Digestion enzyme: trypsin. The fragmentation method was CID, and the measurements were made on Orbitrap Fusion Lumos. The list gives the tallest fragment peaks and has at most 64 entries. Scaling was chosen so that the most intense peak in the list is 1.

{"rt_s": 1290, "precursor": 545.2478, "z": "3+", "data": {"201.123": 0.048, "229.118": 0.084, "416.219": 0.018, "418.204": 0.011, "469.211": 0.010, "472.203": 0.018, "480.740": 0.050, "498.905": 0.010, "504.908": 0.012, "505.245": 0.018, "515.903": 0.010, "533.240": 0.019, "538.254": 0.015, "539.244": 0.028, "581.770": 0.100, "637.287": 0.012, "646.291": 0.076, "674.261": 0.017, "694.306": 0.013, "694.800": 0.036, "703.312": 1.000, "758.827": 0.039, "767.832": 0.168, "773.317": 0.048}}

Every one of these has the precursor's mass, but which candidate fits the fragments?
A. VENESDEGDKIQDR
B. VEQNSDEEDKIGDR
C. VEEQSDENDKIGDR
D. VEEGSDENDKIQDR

A
How many b and y ions match? 11 for A, 3 for B, 3 for C and 4 for D.

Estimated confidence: very strong, 99%
Fragment annotation:
m/z 418.204: y3
m/z 416.219: y7++
m/z 480.740: y8++
m/z 538.254: y9++
m/z 581.770: y10++
m/z 646.291: y11++
m/z 703.312: y12++
m/z 469.211: y12+++
m/z 767.832: y13++
m/z 229.118: b2
m/z 472.203: b4
m/z 674.261: b6
m/z 637.287: y11-H2O++
m/z 694.306: y12-H2O++
m/z 694.800: y12-NH3++
m/z 758.827: y13-H2O++
m/z 201.123: a2
m/z 539.244: precursor-H2O+++